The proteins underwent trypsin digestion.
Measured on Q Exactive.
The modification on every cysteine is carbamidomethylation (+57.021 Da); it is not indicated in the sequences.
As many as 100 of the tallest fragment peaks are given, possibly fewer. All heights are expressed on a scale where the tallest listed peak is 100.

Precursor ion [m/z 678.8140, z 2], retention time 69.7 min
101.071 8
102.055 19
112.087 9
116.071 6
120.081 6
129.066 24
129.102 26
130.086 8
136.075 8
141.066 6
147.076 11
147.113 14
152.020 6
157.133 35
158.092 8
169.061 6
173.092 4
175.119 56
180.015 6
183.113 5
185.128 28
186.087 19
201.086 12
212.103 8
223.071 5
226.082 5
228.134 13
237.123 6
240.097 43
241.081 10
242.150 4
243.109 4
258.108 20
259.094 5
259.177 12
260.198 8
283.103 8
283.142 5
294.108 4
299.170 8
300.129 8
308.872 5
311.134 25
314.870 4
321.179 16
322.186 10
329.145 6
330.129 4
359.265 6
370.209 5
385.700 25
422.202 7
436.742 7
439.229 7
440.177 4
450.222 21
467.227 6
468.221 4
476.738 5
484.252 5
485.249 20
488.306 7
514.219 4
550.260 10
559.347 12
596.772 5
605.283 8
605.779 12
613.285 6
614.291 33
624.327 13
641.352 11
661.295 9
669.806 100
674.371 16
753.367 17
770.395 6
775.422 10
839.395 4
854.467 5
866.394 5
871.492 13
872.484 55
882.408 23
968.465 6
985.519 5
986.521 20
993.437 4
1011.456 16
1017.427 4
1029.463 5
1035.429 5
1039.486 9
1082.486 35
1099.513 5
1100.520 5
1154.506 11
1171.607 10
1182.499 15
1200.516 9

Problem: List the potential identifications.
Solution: {"EQAEEERYFR": "99%"}

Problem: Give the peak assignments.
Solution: immonium Q (101.071), a1 (102.055), immonium R-NH3 (112.087), immonium F (120.081), immonium Y (136.075), y1-NH3 (158.092), int AE-CO (173.092), y1 (175.119), int AE (201.086), b2-H2O (240.097), b2-NH3 (241.081), b2 (258.108), int EE (259.094), b3-H2O (311.134), y2 (322.186), b3 (329.145), int AEE (330.129), y5^2 (385.700), b4-H2O (440.177), y6^2 (450.222), y3-NH3 (468.221), y3 (485.249), y8^2 (550.260), y9-H2O^2 (605.283), y9-NH3^2 (605.779), y9^2 (614.291), y4-NH3 (624.327), y4 (641.352), prec-H2O^2 (669.806), y5-NH3 (753.367), y5 (770.395), y6-NH3 (882.408), y7-NH3 (1011.456), b8-H2O (1017.427), b8 (1035.429), y8-NH3 (1082.486), y8 (1099.513), y8 13C (1100.520), a9 (1154.506), b9 (1182.499)

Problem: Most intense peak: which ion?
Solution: The identity of the m/z 669.806 peak is prec-H2O^2: the whole peptide after loss of water.

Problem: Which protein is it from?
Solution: ATPase inhibitor, mitochondrial (ATP5IF1, F6ZXX7, Macaca mulatta), residues 51 to 60.